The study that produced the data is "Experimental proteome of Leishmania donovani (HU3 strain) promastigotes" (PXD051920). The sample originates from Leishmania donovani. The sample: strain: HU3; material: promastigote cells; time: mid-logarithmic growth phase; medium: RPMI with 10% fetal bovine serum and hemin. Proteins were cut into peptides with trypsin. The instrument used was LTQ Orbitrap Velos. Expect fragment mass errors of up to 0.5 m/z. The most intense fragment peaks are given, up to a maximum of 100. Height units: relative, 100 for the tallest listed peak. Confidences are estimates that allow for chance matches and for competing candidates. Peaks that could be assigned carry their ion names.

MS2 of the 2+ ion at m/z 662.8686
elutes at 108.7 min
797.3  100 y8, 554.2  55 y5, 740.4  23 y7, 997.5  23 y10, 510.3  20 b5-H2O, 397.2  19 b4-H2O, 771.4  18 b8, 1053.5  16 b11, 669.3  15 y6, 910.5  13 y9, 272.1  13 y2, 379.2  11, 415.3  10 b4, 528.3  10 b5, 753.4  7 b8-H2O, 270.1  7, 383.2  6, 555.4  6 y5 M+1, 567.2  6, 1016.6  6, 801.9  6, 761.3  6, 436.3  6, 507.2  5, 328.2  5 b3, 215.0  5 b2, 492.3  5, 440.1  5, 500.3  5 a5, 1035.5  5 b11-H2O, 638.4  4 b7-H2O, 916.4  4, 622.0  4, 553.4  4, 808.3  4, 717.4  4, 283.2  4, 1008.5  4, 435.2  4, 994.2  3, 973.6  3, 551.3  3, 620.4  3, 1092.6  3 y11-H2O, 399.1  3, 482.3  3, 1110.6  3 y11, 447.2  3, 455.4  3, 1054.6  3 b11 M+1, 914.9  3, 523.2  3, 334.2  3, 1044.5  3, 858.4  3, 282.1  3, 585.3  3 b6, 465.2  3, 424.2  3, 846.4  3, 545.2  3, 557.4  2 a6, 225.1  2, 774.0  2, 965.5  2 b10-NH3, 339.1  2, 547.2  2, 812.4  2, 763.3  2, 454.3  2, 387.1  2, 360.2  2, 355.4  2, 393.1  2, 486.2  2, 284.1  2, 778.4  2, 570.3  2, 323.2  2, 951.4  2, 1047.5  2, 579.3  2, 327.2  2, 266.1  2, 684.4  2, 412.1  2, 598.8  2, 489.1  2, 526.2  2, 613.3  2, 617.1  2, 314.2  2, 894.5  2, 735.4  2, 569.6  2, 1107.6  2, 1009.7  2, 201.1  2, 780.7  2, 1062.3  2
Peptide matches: {"TLLSLGADPNAPR": 0.99}
Modified residues: none; Elemental formula: C57H97N17O19; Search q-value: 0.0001